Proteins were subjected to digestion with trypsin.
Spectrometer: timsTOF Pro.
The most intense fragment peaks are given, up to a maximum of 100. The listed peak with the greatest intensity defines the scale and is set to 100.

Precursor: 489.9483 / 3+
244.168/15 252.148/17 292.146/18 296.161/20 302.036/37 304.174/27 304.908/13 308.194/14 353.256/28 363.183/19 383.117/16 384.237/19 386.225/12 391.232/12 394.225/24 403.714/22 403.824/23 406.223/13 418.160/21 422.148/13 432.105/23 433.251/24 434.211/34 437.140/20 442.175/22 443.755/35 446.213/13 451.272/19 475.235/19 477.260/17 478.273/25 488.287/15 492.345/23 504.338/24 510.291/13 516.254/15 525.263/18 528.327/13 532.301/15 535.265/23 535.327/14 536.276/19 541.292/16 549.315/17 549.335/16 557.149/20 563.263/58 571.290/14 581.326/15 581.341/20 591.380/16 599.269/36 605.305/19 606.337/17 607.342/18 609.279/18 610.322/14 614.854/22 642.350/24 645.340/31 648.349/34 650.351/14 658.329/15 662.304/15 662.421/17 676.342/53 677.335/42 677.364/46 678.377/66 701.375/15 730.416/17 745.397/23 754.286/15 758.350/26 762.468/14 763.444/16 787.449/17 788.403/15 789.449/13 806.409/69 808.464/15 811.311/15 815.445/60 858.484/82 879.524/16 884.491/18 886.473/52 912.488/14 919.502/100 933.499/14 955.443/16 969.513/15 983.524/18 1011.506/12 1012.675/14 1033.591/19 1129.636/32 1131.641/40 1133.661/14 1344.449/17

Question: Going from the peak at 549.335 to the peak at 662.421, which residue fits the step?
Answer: A gap of 113.086 fits leucine or isoleucine (L/I), residue mass 113.084.

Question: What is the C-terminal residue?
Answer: K, lysine.

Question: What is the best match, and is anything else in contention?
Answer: AIGPPLLEAGPHAPK, 99%

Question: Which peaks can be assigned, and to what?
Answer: y2+ 244.17; y8++ 403.71; y5+ 549.32; b6+ 549.34; y6+ 606.34; y13++ 642.35; b7+ 662.42; y7+ 677.36; y8-H2O+ 788.40; y8+ 806.41; y9+ 919.50; y11+ 1129.64

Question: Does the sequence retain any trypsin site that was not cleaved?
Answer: None were missed.

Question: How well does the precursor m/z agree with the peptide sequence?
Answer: By calculation the m/z is 489.9488, which means an error of -1.0 ppm.

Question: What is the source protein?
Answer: Versican core protein (vcanb, A0A8K9X144, Oncorhynchus mykiss), residues 1198 to 1212 (other genes whose proteins hold it: 3).